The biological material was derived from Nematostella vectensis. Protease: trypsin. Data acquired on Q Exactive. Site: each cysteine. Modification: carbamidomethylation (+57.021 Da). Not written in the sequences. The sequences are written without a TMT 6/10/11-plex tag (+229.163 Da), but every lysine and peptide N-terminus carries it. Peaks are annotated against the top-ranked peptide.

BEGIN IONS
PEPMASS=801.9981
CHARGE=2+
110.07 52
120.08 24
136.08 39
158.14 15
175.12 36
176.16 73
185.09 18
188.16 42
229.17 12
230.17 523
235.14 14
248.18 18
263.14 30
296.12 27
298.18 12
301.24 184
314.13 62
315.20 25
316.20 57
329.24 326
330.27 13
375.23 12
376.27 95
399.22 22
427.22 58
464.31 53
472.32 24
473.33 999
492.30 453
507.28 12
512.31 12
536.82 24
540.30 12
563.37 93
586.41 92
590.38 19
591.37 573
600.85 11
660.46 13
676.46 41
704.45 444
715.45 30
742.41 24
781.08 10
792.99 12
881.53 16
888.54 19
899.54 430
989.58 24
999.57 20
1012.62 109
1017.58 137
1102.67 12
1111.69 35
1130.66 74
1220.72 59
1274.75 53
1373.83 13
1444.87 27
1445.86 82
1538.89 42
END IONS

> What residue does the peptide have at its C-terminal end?
Lysine, written K.

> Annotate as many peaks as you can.
136.08 = immonium Y; 185.09 = int PS; 230.17 = intact tag; 235.14 = int YV-CO; 263.14 = int YV; 296.12 = int PSE-H2O; 298.18 = int LPS; 301.24 = a1; 314.13 = int PSE; 329.24 = b1; 376.27 = y1; 427.22 = int LPSE; 464.31 = a2; 473.33 = y2; 492.30 = b2; 563.37 = a3; 586.41 = y3; 591.37 = b3; 676.46 = a4; 704.45 = b4; 715.45 = y4; 792.99 = p-H2O^2; 881.53 = y6-H2O; 888.54 = b6; 899.54 = y6; 989.58 = a7; 999.57 = b7-H2O; 1012.62 = y7; 1017.58 = b7; 1102.67 = a8; 1111.69 = y8; 1130.66 = b8; 1274.75 = y9

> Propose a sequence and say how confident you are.
1) VYVLPSEIPK	very high, 99%

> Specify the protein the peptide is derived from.
HEPN domain-containing protein (NEMVEDRAFT_v1g199235, A7RMC3), residues 3251 to 3260; it is shared, with other genes numbering 1.

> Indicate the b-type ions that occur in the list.
b1, b2, b3, b4, b6, b7 and b8.